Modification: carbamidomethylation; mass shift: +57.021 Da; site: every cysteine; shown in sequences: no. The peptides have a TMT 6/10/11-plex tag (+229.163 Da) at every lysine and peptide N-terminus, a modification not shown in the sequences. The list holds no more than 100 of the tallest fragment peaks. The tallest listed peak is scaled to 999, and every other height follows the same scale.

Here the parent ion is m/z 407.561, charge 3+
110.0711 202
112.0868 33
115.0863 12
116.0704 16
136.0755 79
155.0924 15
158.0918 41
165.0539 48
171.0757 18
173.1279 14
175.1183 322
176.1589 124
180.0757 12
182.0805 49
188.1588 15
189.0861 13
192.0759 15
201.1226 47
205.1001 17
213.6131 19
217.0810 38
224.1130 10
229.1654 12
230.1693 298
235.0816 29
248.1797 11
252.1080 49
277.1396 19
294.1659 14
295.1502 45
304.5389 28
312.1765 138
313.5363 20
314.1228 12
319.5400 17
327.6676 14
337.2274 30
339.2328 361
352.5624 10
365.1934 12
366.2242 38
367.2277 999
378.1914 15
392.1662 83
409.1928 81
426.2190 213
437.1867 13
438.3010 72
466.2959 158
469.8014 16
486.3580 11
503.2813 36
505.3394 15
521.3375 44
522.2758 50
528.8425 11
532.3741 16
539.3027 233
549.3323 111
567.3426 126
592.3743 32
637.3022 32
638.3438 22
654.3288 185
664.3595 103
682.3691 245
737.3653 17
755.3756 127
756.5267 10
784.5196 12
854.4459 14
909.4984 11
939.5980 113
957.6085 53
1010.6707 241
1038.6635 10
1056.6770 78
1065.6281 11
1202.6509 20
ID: HVTDLNHR - 0.99
Intensity explained: 75% | Bonds covered: 7 of 7 | Residues whose order the peaks leave open: none
Peak annotations: y1 at 175.1183; y2 at 312.1765; y3 at 426.2190; y3²⁺ at 213.6131; y4 at 539.3027; y5 at 654.3288; y5²⁺ at 327.6676; y6 at 755.3756; y6²⁺ at 378.1914; y7 at 854.4459; b1 at 367.2277; b2 at 466.2959; b3 at 567.3426; b4 at 682.3691; b6 at 909.4984; y1-NH3 at 158.0918; y2-H2O at 294.1659; y2-NH3 at 295.1502; y3-NH3 at 409.1928; y3-NH3²⁺ at 205.1001; y4-NH3 at 522.2758; y5-NH3 at 637.3022; y6-H2O at 737.3653; b3-H2O at 549.3323; b4-H2O at 664.3595; a1 at 339.2328; a2 at 438.3010; internal VT-CO at 173.1279; internal TD-CO at 189.0861; internal VT at 201.1226; internal TD at 217.0810; internal NH-CO at 224.1130; internal NH at 252.1080; internal LNH at 365.1934; Imm-H at 110.0711; Imm-R-NH3 at 112.0868; tag ion at 230.1693

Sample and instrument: The sample was obtained from Nematostella vectensis. Sample details: material: decellularized mesoglea (extracellular matrix). The digesting enzyme was trypsin. Spectra from Q Exactive.